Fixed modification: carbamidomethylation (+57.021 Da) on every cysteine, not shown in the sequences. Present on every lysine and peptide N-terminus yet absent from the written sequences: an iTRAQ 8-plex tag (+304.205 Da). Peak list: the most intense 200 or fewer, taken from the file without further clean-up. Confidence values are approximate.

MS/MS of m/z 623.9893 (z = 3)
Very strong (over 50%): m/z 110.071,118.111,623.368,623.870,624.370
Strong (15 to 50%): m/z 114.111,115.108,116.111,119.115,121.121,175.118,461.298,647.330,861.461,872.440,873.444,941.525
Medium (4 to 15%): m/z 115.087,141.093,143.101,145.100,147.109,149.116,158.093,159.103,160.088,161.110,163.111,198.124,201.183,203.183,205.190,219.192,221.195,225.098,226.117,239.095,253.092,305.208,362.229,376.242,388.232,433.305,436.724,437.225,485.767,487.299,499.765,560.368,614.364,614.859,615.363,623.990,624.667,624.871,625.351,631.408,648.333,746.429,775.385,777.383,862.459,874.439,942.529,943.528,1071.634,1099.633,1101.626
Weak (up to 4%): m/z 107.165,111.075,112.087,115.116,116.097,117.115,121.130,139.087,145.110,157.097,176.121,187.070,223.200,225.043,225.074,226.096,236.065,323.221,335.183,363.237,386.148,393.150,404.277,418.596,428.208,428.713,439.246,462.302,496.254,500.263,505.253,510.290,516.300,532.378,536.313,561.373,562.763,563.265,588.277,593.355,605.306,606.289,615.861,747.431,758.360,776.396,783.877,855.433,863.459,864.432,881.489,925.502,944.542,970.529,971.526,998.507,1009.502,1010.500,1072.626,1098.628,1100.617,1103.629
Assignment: GVVADDHPQCVAAAR
Match confidence: almost certain
Mods: only the fixed ones; Formula: C71[13C]7H128N25[15N]O25S; Theoretical neutral mass: 1868.9470 Da; Share of listed intensity explained: 55%; Bond coverage: 13 of 14; Source protein: 2-hydroxyacyl-CoA lyase (C7M84_023102, A0A3R7PVD2); Residues: 244-258; Precursor neutral mass: 1868.946 Da
What each peak is: 118.11 = tag reporter, 110.07 = imm H, 116.11 = tag reporter, 115.11 = tag reporter, 872.44 = y8, 114.11 = tag reporter, 175.12 = y1, 121.12 = tag reporter, 119.12 = tag reporter, 873.44 = y8 13C, 861.46 = b6, 647.33 = y6, 461.30 = b2, 362.23 = b1, 436.72 = y8^2+, 560.37 = b3, 226.12 = internal PQ, 746.43 = b5, 775.39 = y7, 862.46 = b6 13C, 623.99 = precursor^3+, 874.44 = y8 13C2, 225.10 = internal DH-CO, 648.33 = y6 13C, 253.09 = internal DH, 437.23 = y8^2+ 13C, 388.23 = y4, 433.31 = a2, 159.10 = y3^2+, 198.12 = internal PQ-CO, 777.38 = b12^2+, 631.41 = b4, 487.30 = y5, 158.09 = y1-NH3, 499.77 = b7^2+, 386.15 = internal PQC, 115.12 = tag reporter, 998.51 = b7, 500.26 = b7^2+ 13C, 970.53 = a7, 112.09 = imm R-NH3, 758.36 = y7-NH3, 863.46 = b6 13C2, 1009.50 = y9, 1010.50 = y9 13C, 747.43 = b5 13C, 562.76 = y10^2+, 462.30 = b2 13C, 176.12 = y1 13C, 561.37 = b3 13C, 505.25 = y9^2+, 117.12 = tag reporter, 111.08 = imm H 13C, 971.53 = a7 13C, 563.27 = y10^2+ 13C, 532.38 = a3, 428.21 = y8-NH3^2+, 187.07 = internal AD

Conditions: The sample derives from Penaeus vannamei. Hepatopancreas protein extraction, iTRAQ labelling of pooled subgroups (3 per group), LC-MS/MS on a Q Exactive HF. Recorded for this sample: material: hepatopancreas; treatment: white spot syndrome virus infection; time: 12 h post infection. Enzyme used for proteolysis: trypsin. Instrument = Q Exactive HF.